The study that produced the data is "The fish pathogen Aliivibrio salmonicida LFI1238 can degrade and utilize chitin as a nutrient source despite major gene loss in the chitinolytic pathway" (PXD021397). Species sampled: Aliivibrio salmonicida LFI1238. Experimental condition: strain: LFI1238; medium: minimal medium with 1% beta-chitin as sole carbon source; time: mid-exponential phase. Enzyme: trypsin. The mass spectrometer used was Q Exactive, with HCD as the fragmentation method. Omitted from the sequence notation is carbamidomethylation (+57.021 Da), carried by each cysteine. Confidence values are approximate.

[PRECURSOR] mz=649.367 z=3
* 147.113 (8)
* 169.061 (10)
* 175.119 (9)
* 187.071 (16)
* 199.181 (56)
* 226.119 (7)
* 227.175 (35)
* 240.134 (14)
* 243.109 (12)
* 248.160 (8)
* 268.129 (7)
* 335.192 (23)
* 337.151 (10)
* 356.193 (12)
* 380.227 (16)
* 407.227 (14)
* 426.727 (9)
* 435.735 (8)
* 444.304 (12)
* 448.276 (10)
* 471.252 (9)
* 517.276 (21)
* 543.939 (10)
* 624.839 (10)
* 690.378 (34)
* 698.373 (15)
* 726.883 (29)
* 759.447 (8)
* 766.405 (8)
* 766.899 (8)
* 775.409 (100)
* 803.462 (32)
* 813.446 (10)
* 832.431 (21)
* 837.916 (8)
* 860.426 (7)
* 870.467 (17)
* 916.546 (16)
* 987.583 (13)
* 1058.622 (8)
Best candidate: IIIDSGSTTAALINQLSTK
Confidence in the match: secure
Chemical formula: C84H148N22O30
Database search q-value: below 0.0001
Neutral mass: 1945.079 Da
Fragment ions: 199.181 (a2); 227.175 (b2); 690.378 (y6); 803.462 (y7); 335.192 (y3); 916.546 (y8); 987.583 (y9); 356.193 (INQ internal); 448.276 (y4); 147.113 (y1); 1058.622 (y10); 248.160 (y2)